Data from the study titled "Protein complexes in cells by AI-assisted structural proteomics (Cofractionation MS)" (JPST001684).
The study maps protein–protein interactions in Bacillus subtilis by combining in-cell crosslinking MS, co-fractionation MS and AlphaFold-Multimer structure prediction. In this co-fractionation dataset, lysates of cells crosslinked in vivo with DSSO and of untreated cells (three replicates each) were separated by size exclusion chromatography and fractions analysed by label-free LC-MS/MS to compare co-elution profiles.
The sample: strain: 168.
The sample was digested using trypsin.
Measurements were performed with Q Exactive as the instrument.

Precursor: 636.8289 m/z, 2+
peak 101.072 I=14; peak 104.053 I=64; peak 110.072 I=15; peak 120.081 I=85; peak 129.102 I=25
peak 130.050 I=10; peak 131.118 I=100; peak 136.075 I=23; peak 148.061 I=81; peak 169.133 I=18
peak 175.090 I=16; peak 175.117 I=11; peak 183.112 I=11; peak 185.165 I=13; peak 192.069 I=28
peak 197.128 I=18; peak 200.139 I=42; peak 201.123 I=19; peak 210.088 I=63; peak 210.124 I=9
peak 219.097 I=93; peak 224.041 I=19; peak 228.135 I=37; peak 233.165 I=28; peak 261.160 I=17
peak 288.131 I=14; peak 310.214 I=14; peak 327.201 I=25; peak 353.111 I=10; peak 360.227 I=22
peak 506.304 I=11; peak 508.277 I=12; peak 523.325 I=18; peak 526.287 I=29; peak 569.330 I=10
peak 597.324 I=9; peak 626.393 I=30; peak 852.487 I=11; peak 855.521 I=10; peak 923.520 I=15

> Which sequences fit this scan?
QVVPVLTDAMAE
P(correct): 99%

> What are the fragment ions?
219.097 y2 | 148.061 y1 | 104.053 immonium M | 200.139 a2 | 228.135 b2 | 526.287 internal-PVLTD | 327.201 b3 | 523.325 b5 | 923.520 b9 | 310.214 internal-PVL | 101.072 a1 | 852.487 b8 | 130.050 y1-H2O | 597.324 internal-PVLTDA | 210.124 b2-H2O

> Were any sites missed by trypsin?
The peptide contains none.